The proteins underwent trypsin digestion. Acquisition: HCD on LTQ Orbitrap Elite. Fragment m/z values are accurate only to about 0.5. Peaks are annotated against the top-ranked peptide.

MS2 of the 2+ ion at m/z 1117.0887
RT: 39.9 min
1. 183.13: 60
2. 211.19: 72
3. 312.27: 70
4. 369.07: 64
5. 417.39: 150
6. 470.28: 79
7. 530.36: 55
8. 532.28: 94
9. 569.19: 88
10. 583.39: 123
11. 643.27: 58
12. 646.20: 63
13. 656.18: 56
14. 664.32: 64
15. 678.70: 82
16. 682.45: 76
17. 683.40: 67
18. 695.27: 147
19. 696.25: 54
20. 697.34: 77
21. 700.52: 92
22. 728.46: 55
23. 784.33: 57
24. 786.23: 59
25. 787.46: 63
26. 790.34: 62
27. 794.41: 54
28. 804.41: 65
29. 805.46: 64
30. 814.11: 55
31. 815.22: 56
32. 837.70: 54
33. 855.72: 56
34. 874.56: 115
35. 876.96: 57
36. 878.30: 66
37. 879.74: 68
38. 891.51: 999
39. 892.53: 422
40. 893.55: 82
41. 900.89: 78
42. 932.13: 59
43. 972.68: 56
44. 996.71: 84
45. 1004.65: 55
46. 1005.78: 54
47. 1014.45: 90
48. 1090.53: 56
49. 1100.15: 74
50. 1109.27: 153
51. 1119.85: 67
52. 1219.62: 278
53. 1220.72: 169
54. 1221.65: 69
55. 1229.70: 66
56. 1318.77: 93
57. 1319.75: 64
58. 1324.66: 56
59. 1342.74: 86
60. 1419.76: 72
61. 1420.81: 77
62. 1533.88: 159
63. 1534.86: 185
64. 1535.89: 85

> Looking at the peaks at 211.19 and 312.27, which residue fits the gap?
The gap comes to 101.08. The residue that fits is threonine (T), residue mass 101.05.

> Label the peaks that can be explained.
* 183.13 = a2
* 211.19 = b2
* 312.27 = b3
* 417.39 = y4
* 532.28 = y5
* 583.39 = b6-H2O
* 682.45 = b7-H2O
* 695.27 = y6
* 696.25 = y6 isotope
* 700.52 = b7
* 794.41 = y7
* 874.56 = y8-NH3
* 891.51 = y8
* 892.53 = y8 isotope
* 996.71 = b10-H2O
* 1004.65 = y9
* 1014.45 = b10
* 1219.62 = y11
* 1220.72 = y11 isotope
* 1229.70 = b12
* 1318.77 = y12
* 1319.75 = y12 isotope
* 1324.66 = b13-H2O
* 1342.74 = b13
* 1419.76 = y13
* 1420.81 = y13 isotope
* 1533.88 = y14
* 1534.86 = y14 isotope

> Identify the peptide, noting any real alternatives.
LPTTSTVNTVTNIPVYDNGVK 0.99

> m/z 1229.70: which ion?
m/z 1229.70 = b12; the first 12 residues (LPTTSTVNTVTN), charge 1+.